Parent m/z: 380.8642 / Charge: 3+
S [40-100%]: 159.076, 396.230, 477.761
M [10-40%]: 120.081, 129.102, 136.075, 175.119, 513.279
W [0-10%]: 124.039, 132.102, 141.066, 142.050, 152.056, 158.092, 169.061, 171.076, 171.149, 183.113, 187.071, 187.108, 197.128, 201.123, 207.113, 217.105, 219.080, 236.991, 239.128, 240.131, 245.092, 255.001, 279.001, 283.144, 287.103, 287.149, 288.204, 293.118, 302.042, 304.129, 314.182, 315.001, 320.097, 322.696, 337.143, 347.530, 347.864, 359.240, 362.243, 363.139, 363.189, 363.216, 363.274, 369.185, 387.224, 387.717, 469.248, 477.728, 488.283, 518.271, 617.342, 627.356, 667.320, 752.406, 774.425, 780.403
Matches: {"DAYFREALR": 0.99}
Intensity explained: 74%
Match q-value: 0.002
Neutral mass: 1139.571 Da
Fragment assignments:
120.081	imm F
136.075	imm Y
158.092	y(1)-NH3
159.076	a(2)
169.061	b(2)-H2O
175.119	y(1)
187.071	b(2)
288.204	y(2)
314.182	y(5)-NH3(2+)
322.696	y(5)(2+)
359.240	y(3)
387.224	y(6)-H2O(2+)
387.717	y(6)-NH3(2+)
396.230	y(6)(2+)
469.248	y(7)-NH3(2+)
477.761	y(7)(2+)
488.283	y(4)
513.279	y(8)(2+)
627.356	y(5)-NH3
774.425	y(6)-NH3

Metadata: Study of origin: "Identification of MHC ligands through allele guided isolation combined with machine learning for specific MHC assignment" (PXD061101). Species of origin: Homo sapiens. The study tests how the acetonitrile concentration used to elute MHC class I ligands from C18 cartridges changes which ligands are recovered, including modified peptides and allele-specific ligands. Immunoprecipitated MHC eluates from one cell line lysate were split and eluted with 5%, 20%, 35%, 50% acetonitrile or a sequential mix. The data also support a new MHC class I ligand prediction algorithm. Conditions of this sample: strain: LP-1; material: cell line MHC class I immunopeptides; extract: 50% acetonitrile C18 elution. These peptides were analyzed without prior protease digestion. Fragmentation by HCD; spectra measured on Q Exactive.